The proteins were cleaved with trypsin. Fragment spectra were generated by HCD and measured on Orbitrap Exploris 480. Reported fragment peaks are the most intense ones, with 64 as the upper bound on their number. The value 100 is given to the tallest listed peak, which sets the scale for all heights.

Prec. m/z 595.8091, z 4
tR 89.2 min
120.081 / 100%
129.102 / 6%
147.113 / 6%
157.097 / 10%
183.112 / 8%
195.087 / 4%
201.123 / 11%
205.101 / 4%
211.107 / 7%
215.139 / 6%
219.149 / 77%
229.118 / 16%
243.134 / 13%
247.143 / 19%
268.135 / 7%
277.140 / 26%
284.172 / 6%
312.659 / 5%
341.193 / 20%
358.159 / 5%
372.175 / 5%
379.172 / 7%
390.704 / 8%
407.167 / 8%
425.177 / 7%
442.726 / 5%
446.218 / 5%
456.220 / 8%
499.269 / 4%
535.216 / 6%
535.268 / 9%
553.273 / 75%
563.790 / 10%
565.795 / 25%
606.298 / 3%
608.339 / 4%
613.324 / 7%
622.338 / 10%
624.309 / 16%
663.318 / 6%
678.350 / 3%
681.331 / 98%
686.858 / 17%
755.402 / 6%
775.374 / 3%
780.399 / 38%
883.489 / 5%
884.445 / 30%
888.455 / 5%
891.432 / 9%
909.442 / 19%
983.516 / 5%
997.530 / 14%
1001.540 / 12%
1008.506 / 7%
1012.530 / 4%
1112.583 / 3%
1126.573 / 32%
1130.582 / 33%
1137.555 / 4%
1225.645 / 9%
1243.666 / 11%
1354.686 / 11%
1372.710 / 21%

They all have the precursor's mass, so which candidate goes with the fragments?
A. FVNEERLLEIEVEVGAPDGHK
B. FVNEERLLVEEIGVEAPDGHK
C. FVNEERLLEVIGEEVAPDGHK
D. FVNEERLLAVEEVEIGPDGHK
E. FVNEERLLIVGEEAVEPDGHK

Option: A; peptide: FVNEERLLEIEVEVGAPDGHK.

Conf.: confident, 99%
Labelled peaks:
147.113 → y1
284.172 → y2
341.193 → y3
456.220 → y4
553.273 → y5
277.140 → y5^2
624.309 → y6
312.659 → y6^2
681.331 → y7
780.399 → y8
390.704 → y8^2
909.442 → y9
1008.506 → y10
1137.555 → y11
247.143 → b2
775.374 → b6
888.455 → b7
1001.540 → b8
1130.582 → b9
565.795 → b9^2
1243.666 → b10
622.338 → b10^2
1372.710 → b11
686.858 → b11^2
129.102 → y1-H2O
268.135 → y5-H2O^2
606.298 → y6-H2O
663.318 → y7-H2O
891.432 → y9-H2O
446.218 → y9-H2O^2
678.350 → b11-NH3^2
219.149 → a2
157.097 → int(VG)
195.087 → int(GH)
201.123 → int(EV-CO)
211.107 → int(EV-H2O)
215.139 → int(LE-CO)
229.118 → int(EV)
243.134 → int(LE)
358.159 → int(EVE)
372.175 → int(EIE)
407.167 → int(PDGH)
120.081 → Imm-F